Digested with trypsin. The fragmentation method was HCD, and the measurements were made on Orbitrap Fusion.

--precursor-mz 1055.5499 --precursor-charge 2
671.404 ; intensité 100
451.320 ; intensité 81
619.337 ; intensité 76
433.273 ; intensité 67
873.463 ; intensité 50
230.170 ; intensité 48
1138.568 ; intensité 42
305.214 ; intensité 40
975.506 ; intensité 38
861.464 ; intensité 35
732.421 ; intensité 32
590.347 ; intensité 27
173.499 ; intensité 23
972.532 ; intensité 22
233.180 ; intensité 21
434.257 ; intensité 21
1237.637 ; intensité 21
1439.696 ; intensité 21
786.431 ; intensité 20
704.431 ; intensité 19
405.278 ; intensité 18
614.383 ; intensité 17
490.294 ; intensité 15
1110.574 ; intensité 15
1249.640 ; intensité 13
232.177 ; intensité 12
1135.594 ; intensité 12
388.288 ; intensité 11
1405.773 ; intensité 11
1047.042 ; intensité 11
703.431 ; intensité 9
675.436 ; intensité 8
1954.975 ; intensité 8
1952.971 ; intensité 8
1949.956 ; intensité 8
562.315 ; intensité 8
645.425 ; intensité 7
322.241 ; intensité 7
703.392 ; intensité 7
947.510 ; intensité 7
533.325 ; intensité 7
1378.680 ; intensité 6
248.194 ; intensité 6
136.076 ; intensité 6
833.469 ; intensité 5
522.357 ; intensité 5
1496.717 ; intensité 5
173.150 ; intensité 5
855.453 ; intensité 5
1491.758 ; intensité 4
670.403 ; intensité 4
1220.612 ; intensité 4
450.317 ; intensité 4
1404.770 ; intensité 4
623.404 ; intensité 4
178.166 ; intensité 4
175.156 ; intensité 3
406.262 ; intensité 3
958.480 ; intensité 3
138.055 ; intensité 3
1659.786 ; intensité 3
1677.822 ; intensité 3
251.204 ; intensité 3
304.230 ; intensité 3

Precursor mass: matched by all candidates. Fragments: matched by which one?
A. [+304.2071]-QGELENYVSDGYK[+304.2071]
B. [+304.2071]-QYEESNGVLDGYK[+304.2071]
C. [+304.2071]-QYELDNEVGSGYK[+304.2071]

Which one? A, [+304.2071]-QGELENYVSDGYK[+304.2071]. The counts of b and y ions that match are 22 for A, 9 for B and 8 for C.

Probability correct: 99%
Fragment annotation:
136.076 imm. Y
305.214 intact tag
405.278 a1
433.273 b1
451.320 y1
490.294 b2
614.383 y2
619.337 b3
671.404 y3
704.431 a4
732.421 b4
786.431 y4
833.469 a5
855.453 y5-H2O
861.464 b5
873.463 y5
947.510 a6
958.480 b6-NH3
972.532 y6
975.506 b6
1047.042 precursor-NH3++
1110.574 a7
1135.594 y7
1138.568 b7
1220.612 b8-NH3
1237.637 b8
1249.640 y8
1378.680 y9
1439.696 b10
1491.758 y10
1496.717 b11
1659.786 b12
1677.822 y12